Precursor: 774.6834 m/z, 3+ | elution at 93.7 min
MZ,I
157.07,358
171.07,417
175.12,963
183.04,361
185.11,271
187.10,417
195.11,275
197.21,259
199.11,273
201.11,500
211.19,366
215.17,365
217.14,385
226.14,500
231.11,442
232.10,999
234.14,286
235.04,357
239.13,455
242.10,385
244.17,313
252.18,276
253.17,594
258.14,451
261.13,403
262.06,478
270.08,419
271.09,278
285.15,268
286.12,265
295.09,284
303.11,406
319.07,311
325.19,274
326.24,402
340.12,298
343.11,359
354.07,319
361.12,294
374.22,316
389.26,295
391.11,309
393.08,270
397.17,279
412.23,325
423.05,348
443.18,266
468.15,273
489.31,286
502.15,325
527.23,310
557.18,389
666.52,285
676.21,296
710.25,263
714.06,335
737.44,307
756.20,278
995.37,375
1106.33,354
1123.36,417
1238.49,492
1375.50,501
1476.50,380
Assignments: [(175.12, "y1+ +R"), (232.10, "y2+ +G"), (303.11, "y3+ +A"), (737.44, "y7+"), (995.37, "y9+ +EE"), (1123.36, "y10+ +Q"), (1238.49, "y11+ +D"), (1375.50, "y12+ +H"), (1476.50, "y13+ +T"), (157.07, "b2+ +VG"), (285.15, "y3-H2O+"), (340.12, "b4-NH3+")]
Likeliest peptide: VGVTC(cam)VMVTHDQEEAMTMAGR (confidence 99%)
PTMs: carbamidomethylation on C5
Formula: C93H156N28O33S4
Error: +0.5 ppm
Intensity explained: 24%
Bonds covered: 10 of 20
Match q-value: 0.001
Protein match: Putrescine transport ATP-binding protein PotG (potG, P31134)
Residues: 199-219
Protein's organism: Escherichia coli
Residues the ladder does not order: V1-G2, V3-V8, A15-M18

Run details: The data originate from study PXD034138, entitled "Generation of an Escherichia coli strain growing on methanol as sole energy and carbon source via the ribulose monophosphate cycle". The sample analysed here came from Escherichia coli. Sample conditions: material: cells. The proteins were cleaved with trypsin. The instrument used was Orbitrap Fusion Lumos. Fragment masses are of low resolution, good to about 0.5 m/z.